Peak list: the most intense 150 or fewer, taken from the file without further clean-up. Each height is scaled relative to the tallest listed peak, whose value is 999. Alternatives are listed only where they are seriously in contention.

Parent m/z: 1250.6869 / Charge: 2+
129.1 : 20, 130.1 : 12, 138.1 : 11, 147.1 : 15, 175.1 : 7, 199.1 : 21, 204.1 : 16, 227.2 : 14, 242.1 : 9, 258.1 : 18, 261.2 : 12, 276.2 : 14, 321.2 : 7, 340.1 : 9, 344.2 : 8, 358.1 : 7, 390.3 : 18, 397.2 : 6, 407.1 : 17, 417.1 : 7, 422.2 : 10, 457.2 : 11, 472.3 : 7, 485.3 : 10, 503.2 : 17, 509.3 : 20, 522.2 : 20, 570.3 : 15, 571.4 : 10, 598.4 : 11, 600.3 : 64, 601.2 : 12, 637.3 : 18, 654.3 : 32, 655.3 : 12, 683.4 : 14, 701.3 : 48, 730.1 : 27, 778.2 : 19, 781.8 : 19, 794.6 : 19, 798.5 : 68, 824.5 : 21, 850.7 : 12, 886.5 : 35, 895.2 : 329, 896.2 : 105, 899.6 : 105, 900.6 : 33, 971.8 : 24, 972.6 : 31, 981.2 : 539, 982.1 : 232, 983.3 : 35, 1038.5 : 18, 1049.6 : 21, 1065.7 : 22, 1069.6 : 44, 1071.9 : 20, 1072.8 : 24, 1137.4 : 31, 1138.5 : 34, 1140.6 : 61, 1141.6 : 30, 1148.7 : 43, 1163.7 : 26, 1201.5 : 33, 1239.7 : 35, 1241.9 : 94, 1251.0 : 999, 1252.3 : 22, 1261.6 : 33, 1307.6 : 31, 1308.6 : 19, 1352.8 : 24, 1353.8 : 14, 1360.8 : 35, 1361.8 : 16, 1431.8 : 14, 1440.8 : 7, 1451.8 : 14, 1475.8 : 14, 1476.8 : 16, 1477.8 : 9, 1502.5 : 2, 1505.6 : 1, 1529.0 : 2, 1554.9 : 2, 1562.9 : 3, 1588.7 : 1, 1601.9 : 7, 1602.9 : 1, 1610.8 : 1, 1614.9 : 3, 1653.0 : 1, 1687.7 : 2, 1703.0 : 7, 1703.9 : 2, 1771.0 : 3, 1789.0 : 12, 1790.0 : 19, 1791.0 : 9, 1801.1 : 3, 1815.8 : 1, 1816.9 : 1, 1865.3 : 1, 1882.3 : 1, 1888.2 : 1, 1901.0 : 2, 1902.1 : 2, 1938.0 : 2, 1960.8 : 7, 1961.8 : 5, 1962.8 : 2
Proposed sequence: LKDQTDGKYVLVAGITPTPLGEGK [near certain, 99%]
Modifications: none | Calculated monoisotopic mass: 2499.3585 Da | Error: +0.3 ppm | Matched intensity: 22% | Cleavages seen: 14 of 23 | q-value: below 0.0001 | Protein: Monofunctional C1-tetrahydrofolate synthase, mitochondrial (Mthfd1l, Q3V3R1) | Position in protein: 405-428 | Protein's organism: Mus musculus | Order taken from the database: L1-D3, Q4-K8, G14-I15, P17-T18, G21-E22
Fragment assignments: {"129.1": "y1-H2O", "147.1": "y1", "204.1": "y2", "390.3": "y4", "457.2": "a4", "503.2": "y5", "600.3": "y6", "601.2": "y6 isotope", "798.5": "y8", "886.5": "b8", "899.6": "y9", "1049.6": "b9", "1069.6": "y11", "1072.8": "y21++", "1140.6": "y12", "1141.6": "y12 isotope", "1148.7": "b10", "1239.7": "y13", "1241.9": "precursor-H2O++", "1261.6": "b11", "1352.8": "y14", "1353.8": "y14 isotope", "1360.8": "b12", "1361.8": "b12 isotope", "1431.8": "b13", "1451.8": "y15", "1601.9": "b15", "1602.9": "b15 isotope", "1703.0": "b16", "1703.9": "b16 isotope", "1901.0": "b18", "1902.1": "b18 isotope"}

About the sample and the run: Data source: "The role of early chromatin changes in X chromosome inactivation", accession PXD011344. The sample material stems from Mus musculus. Sample details: strain: TX1072 female embryonic stem cell line or derived clone; material: embryonic stem cell nuclear extract; extract: anti-FLAG immunoprecipitation, on-bead digest. Digestion: trypsin. MS instrument: Orbitrap Fusion | fragmentation: HCD. MS2 resolution: low (0.5 m/z tolerance).